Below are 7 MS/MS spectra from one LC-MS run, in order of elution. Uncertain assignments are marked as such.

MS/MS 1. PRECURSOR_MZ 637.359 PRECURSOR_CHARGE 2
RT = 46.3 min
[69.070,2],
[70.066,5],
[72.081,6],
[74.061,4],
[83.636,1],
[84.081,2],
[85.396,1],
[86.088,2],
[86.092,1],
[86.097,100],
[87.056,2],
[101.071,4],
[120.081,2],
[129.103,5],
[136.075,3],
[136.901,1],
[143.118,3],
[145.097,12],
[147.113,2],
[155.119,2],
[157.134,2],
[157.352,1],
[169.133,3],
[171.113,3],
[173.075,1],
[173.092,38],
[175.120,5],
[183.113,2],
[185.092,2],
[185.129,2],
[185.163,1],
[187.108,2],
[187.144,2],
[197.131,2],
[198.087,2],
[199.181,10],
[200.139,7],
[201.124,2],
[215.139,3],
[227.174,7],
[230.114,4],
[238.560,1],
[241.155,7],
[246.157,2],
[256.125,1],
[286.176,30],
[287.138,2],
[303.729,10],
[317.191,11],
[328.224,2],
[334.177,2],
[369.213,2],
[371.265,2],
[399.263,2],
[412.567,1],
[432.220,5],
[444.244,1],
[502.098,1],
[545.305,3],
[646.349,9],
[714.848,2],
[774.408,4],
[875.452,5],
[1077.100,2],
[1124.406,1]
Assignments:
- 74.06: a_1
- 86.10: imm. L/I
- 101.07: imm. Q
- 145.10: a_2
- 157.13: int AI-CO
- 173.09: b_2
- 175.12: y_1
- 185.13: int AI
- 187.14: int IT-CO
- 199.18: int II-CO
- 215.14: int IT
- 227.17: int II
- 230.11: int TQ
- 246.16: y_2
- 286.18: b_3
- 317.19: y_3
- 328.22: int IIT
- 371.27: a_4
- 399.26: b_4
- 432.22: y_4
- 444.24: int ITQT
- 545.31: y_5
- 646.35: y_6
- 774.41: y_7
- 875.45: y_8
Interpretation: TAIITQTLDAAR [99%]
Modifications: none
Share of listed intensity explained: 73%

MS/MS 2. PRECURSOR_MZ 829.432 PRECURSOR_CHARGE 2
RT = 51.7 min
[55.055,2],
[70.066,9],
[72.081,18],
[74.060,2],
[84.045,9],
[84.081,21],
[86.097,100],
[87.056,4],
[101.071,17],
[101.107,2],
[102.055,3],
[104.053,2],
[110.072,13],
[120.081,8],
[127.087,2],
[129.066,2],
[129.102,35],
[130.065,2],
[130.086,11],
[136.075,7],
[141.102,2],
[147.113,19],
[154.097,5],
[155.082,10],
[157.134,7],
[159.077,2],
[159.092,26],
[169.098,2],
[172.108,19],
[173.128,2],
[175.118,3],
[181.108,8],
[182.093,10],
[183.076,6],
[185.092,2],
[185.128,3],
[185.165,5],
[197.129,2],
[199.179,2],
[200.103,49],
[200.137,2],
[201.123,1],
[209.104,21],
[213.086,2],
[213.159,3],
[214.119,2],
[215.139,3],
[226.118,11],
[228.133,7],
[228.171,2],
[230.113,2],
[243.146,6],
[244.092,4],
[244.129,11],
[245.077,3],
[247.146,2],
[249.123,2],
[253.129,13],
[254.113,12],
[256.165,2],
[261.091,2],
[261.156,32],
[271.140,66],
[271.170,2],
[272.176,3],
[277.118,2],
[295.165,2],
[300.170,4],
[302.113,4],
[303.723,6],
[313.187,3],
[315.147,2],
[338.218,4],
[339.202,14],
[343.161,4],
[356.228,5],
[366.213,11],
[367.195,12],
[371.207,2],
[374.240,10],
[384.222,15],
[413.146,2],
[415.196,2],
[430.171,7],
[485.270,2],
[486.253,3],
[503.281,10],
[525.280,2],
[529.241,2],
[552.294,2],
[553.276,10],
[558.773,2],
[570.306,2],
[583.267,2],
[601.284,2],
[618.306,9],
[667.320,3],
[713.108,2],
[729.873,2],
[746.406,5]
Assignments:
- 72.08: imm. V
- 84.05: imm. E-H2O
- 84.08: imm. K-NH3
- 86.10: imm. L/I
- 87.06: imm. N
- 101.07: a_1
- 101.11: imm. K
- 102.06: imm. E
- 129.10: y_1-H2O
- 130.09: y_1-NH3
- 147.11: y_1
- 157.13: int AL-CO
- 159.09: imm. W
- 172.11: a_2
- 182.09: b_2-H2O
- 183.08: b_2-NH3
- 185.13: int AL
- 200.10: b_2
- 200.14: int QV-CO
- 228.13: int QV
- 228.17: int VK
- 243.15: a_3
- 244.09: int DQ
- 244.13: y_2-NH3
- 245.08: int DE
- 253.13: b_3-H2O
- 254.11: b_3-NH3
- 256.17: int AAL
- 261.16: y_2
- 271.14: b_3
- 272.18: int LW-CO
- 300.17: int LW
- 302.11: int WD
- 343.16: int DQV
- 356.23: y_3-H2O
- 366.21: b_4-H2O
- 367.20: b_4-NH3
- 371.21: int ALW
- 374.24: y_3
- 384.22: b_4
- 415.20: int LWD
- 430.17: int WDQ
- 485.27: y_4-H2O
- 486.25: y_4-NH3
- 503.28: y_4
- 529.24: int WDQV
- 552.29: b_5-H2O
- 553.28: b_5-NH3
- 570.31: b_5
- 601.28: y_5-NH3
- 618.31: y_5
- 667.32: b_6-H2O
- 746.41: y_6
Interpretation: QAALWDQVKDELNK [99%]
Modifications: none
Share of listed intensity explained: 78%

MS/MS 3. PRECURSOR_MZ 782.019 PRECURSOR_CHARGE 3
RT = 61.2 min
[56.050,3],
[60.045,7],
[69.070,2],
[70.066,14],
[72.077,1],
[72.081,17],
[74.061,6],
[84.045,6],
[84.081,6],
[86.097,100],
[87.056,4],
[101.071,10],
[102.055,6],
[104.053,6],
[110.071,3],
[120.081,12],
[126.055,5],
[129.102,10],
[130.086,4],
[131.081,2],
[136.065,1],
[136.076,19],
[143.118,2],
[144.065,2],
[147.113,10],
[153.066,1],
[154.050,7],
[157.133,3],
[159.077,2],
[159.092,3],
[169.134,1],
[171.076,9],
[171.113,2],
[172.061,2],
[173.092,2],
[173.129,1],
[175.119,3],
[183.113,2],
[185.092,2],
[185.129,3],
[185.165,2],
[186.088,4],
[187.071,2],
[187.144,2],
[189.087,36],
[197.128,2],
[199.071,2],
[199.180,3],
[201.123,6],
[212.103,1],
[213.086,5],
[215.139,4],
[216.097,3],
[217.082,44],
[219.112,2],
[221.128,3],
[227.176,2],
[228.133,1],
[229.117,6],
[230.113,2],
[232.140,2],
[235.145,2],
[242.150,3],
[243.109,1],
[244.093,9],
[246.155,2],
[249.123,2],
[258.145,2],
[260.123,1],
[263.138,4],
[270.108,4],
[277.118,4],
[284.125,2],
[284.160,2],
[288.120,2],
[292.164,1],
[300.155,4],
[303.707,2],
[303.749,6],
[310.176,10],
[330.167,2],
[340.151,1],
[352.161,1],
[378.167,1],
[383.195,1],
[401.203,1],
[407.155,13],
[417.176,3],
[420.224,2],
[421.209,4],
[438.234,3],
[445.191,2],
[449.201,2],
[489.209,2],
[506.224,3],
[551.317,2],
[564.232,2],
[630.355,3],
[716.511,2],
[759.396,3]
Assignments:
- 60.05: a_1
- 74.06: y_1^2
- 84.05: imm. E-H2O
- 84.08: imm. K-NH3
- 86.10: imm. L/I
- 101.07: imm. Q
- 102.06: imm. E
- 110.07: imm. H
- 120.08: imm. F
- 129.10: y_1-H2O
- 130.09: y_1-NH3
- 136.08: imm. Y
- 147.11: y_1
- 159.08: int DA-CO
- 159.09: imm. W
- 173.09: int AT
- 187.07: int DA
- 189.09: a_2
- 199.07: b_2-H2O
- 201.12: int ID-CO
- 217.08: b_2
- 221.13: int TF-CO
- 229.12: int ID
- 242.15: int LQ
- 249.12: int TF
- 270.11: int DAT-H2O
- 277.12: int FE
- 288.12: int DAT
- 292.16: y_2-H2O
- 300.16: int IDA
- 310.18: y_2
- 330.17: b_3
- 378.17: int TFE
- 401.20: int IDAT
- 420.22: y_3-H2O
- 421.21: y_3-NH3
- 438.23: y_3
- 445.19: b_4
- 449.20: int ATFE
- 551.32: y_4
Interpretation: SEIDATFEWADHDEFLQYK [90%]
Modifications: none
Share of listed intensity explained: 64%

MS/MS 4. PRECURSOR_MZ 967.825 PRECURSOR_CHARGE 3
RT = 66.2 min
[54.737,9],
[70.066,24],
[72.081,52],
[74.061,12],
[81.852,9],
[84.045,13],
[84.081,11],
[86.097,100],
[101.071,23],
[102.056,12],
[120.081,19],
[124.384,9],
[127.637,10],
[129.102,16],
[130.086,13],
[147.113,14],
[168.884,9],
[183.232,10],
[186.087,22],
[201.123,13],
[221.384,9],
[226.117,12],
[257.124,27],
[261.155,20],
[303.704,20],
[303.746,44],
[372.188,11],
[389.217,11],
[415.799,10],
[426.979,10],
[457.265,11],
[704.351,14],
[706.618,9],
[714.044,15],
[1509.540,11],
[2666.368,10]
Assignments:
- 72.08: imm. V
- 74.06: y_1^2
- 84.05: imm. Q-NH3
- 84.08: imm. K-NH3
- 86.10: imm. L/I
- 101.07: imm. Q
- 129.10: y_1-H2O
- 130.09: y_1-NH3
- 147.11: y_1
- 186.09: b_2
- 201.12: int TV
- 257.12: b_3
- 261.16: y_2
- 372.19: y_3-NH3
- 389.22: y_3
- 704.35: y_6
Interpretation: ANAQTTVDNLNSTIASLNQQISDLQNK [60%]

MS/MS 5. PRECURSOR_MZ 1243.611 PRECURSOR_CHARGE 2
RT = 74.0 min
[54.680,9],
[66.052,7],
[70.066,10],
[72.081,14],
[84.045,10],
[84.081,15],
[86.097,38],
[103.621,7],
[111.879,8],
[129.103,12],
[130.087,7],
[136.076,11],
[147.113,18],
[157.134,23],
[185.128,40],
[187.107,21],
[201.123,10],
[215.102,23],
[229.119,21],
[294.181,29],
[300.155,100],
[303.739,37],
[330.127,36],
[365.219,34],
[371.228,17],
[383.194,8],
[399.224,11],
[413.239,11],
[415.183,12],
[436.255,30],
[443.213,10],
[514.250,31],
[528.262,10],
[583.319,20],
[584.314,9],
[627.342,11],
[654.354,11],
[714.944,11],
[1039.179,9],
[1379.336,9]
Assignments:
- 72.08: imm. V
- 84.05: imm. E-H2O
- 84.08: imm. K-NH3
- 86.10: imm. L/I
- 129.10: y_1-H2O
- 130.09: y_1-NH3
- 136.08: imm. Y
- 147.11: y_1
- 157.13: a_2
- 185.13: b_2
- 187.11: int DV-CO
- 201.12: int LD-CO
- 215.10: int DV
- 229.12: int LD
- 294.18: y_2
- 300.16: b_3
- 330.13: int DVD
- 365.22: y_3
- 371.23: a_4
- 399.22: b_4
- 436.26: y_4
- 443.21: int LDVD
- 514.25: b_5
- 583.32: y_5
- 627.34: b_6
- 654.35: y_6
Interpretation: ALDVDLTQAEYEQIDQAFAAFK [99%]
Modifications: none
Share of listed intensity explained: 79%

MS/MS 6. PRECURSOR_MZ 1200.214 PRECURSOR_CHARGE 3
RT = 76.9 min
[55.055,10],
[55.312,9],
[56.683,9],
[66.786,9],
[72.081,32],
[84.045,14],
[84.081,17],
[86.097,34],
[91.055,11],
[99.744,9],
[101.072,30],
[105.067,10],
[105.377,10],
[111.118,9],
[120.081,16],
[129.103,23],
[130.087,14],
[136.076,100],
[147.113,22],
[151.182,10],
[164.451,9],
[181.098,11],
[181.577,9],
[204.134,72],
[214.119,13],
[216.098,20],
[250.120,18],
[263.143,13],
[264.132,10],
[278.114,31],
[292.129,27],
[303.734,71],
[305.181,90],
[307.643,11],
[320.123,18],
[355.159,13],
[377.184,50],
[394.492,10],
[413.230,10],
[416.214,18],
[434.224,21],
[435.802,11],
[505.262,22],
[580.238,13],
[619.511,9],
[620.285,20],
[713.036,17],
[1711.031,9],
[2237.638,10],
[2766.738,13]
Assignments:
- 72.08: imm. V
- 84.05: imm. E-H2O
- 84.08: imm. K-NH3
- 86.10: imm. L/I
- 101.07: imm. Q
- 120.08: imm. F
- 129.10: y_1-H2O
- 130.09: y_1-NH3
- 136.08: imm. Y
- 147.11: y_1
- 204.13: y_2
- 214.12: int VN
- 216.10: int TN
- 250.12: int NY-CO
- 264.13: int YQ-CO
- 278.11: int NY
- 292.13: int YQ
- 305.18: y_3
- 320.12: b_3-H2O
- 377.18: int VNY
- 416.21: y_4-H2O
- 434.22: y_4
- 505.26: y_5
- 580.24: b_5
- 620.29: y_6
Interpretation: SSYQNDTNLGTTFDNAVNYVLGQYGQQDAETGK [60%]

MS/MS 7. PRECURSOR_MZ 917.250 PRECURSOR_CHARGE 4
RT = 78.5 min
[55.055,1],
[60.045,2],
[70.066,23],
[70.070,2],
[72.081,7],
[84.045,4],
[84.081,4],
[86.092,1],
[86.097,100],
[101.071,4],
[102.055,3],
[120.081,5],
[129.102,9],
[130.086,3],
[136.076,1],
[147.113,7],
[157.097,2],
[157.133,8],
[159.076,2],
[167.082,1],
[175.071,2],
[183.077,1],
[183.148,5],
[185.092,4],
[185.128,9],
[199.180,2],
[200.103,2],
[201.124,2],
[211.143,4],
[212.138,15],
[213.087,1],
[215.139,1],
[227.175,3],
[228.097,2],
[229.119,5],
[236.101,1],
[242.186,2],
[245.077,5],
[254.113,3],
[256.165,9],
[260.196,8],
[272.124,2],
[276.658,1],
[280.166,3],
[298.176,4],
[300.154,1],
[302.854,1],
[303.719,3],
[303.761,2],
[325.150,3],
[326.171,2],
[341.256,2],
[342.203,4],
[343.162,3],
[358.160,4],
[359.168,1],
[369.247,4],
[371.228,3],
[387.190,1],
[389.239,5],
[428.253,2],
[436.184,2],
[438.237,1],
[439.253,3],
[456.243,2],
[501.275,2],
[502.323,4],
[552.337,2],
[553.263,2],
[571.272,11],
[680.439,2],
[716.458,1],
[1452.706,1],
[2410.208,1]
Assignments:
- 60.05: imm. S
- 70.07: imm. P
- 84.05: imm. E-H2O
- 84.08: imm. K-NH3
- 86.10: imm. L/I
- 101.07: imm. Q
- 102.06: imm. E
- 120.08: imm. F
- 129.10: y_1-H2O
- 130.09: y_1-NH3
- 147.11: y_1
- 157.10: int PS-CO
- 157.13: a_2
- 159.08: int SA
- 167.08: int PS-H2O
- 175.07: int SS
- 183.15: int PI-CO
- 185.09: int PS
- 185.13: b_2
- 199.18: int IL-CO
- 200.10: int AQ
- 201.12: int IS
- 211.14: int PI
- 213.09: int PD
- 215.14: int TL
- 227.18: int IL
- 229.12: int DI
- 242.19: y_2-H2O
- 245.08: int DE
- 254.11: int PSS-H2O
- 256.17: b_3
- 260.20: y_2
- 272.12: int PSS
- 280.17: int PIS-H2O
- 298.18: int PIS
- 300.15: int ALD
- 326.17: int PDI
- 341.26: a_4
- 342.20: int DIL
- 343.16: int PSSA
- 358.16: int LDE
- 369.25: b_4
- 371.23: y_3-H2O
- 389.24: y_3
- 439.25: int PDIL
- 456.24: int PSSAL
- 502.32: y_4
- 552.34: int PDILL
- 571.27: int PSSALD
- 716.46: y_6
Interpretation: ALALKPDILLLDEPSSALDPISSAQFEDTLLELK [60%]

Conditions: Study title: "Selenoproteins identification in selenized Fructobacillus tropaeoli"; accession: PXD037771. Species of origin: Fructobacillus tropaeoli. Sample conditions: strain: CRL 2034; material: cell-free extract; medium: MRSf; time: 24 h growth; extract: size-exclusion chromatography selenium peak fraction, trypsin digest. The proteins were cleaved with trypsin. Peptides were fragmented with HCD and the spectra were recorded on Q Exactive HF.